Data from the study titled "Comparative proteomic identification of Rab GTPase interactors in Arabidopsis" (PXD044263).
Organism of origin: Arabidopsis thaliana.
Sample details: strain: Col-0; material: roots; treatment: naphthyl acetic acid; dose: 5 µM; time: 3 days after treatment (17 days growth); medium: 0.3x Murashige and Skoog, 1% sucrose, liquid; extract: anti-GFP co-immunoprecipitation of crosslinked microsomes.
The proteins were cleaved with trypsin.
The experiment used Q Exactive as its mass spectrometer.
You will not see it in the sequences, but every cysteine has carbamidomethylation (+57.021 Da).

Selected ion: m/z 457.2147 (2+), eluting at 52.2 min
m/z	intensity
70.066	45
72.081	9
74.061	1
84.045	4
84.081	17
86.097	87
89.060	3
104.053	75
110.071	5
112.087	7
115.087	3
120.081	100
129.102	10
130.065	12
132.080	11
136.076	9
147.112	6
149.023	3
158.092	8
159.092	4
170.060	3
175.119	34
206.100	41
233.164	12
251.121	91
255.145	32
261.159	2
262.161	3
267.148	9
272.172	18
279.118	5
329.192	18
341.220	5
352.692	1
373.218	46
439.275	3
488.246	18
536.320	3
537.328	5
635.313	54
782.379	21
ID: MFFDTPR
Assignment confidence: almost certain, 99%
Other possibilities: none in contention
Mods: none; Chemical formula: C42H60N10O11S; Mass error: -1.7 ppm; Matched intensity: 66%; Cleavages seen: 6 of 6; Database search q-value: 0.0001; Order not shown by the fragments: none
Fragment ions:
70.066	45	Imm-P
72.081	9	?
74.061	1	Imm-T
84.045	4	?
84.081	17	?
86.097	87	?
89.060	3	?
104.053	75	Imm-M
110.071	5	?
112.087	7	Imm-R-NH3
115.087	3	?
120.081	100	Imm-F
129.102	10	?
130.065	12	?
132.080	11	?
136.076	9	?
147.112	6	?
149.023	3	?
158.092	8	y1-NH3
159.092	4	?
170.060	3	?
175.119	34	y1
206.100	41	?
233.164	12	?
251.121	91	a2
255.145	32	y2-NH3
261.159	2	?
262.161	3	?
267.148	9	?
272.172	18	y2
279.118	5	b2
329.192	18	?
341.220	5	?
352.692	1	?
373.218	46	y3
439.275	3	?
488.246	18	y4
536.320	3	?
537.328	5	?
635.313	54	y5
782.379	21	y6